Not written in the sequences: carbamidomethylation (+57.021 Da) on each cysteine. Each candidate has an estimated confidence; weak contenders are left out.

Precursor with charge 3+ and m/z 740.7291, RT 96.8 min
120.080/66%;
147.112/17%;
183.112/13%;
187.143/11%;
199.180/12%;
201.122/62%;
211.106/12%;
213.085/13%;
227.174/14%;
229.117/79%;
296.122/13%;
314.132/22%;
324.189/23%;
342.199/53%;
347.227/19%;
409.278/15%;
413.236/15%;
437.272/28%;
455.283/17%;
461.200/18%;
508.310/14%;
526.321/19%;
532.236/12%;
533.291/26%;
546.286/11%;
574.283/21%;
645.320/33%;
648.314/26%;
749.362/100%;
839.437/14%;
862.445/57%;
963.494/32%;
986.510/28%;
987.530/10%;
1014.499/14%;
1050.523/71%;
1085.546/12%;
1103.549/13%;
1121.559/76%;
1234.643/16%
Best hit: EVIIAPDTFIASTITDADSLK (0.99)
PTMs: none
Calculated mass: 2219.1573 Da
Matched intensity: 90%
Cleavages seen: 15 of 20
Residues whose order the peaks leave open: E1-V2, P6-T8, A17-D18, S19-L20
Peak assignments:
120.080/66% (imm. F);
147.112/17% (y1);
183.112/13% (n/a);
187.143/11% (n/a);
199.180/12% (int. II-CO);
201.122/62% (a2);
211.106/12% (b2-H2O);
213.085/13% (int. PD);
227.174/14% (int. II);
229.117/79% (b2);
296.122/13% (int. PDT-H2O);
314.132/22% (int. PDT);
324.189/23% (b3-H2O);
342.199/53% (b3);
347.227/19% (y3);
409.278/15% (n/a);
413.236/15% (n/a);
437.272/28% (b4-H2O);
455.283/17% (b4);
461.200/18% (int. PDTF);
508.310/14% (b5-H2O);
526.321/19% (b5);
532.236/12% (n/a);
533.291/26% (y5);
546.286/11% (n/a);
574.283/21% (int. PDTFI);
645.320/33% (int. PDTFIA);
648.314/26% (y6);
749.362/100% (y7);
839.437/14% (b8);
862.445/57% (y8);
963.494/32% (y9);
986.510/28% (b9);
987.530/10% (n/a);
1014.499/14% (n/a);
1050.523/71% (y10);
1085.546/12% (n/a);
1103.549/13% (y11-H2O);
1121.559/76% (y11);
1234.643/16% (y12)

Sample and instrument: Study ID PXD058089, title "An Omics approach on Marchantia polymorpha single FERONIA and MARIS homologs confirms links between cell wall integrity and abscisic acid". Taxonomy: Marchantia polymorpha. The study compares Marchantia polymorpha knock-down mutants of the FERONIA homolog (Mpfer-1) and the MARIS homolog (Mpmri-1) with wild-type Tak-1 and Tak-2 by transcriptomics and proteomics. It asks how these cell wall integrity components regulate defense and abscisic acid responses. Conditions of this sample: run type: fraction series; material: thallus with rhizoids; pooled conditions: Tak-1, Tak-2, Mpfer-1, Mpmri-1; extract: strong cation exchange fractionation; fraction: SCX fraction 5. Digestion enzyme: trypsin. Instrument and fragmentation method: Q Exactive Plus, HCD.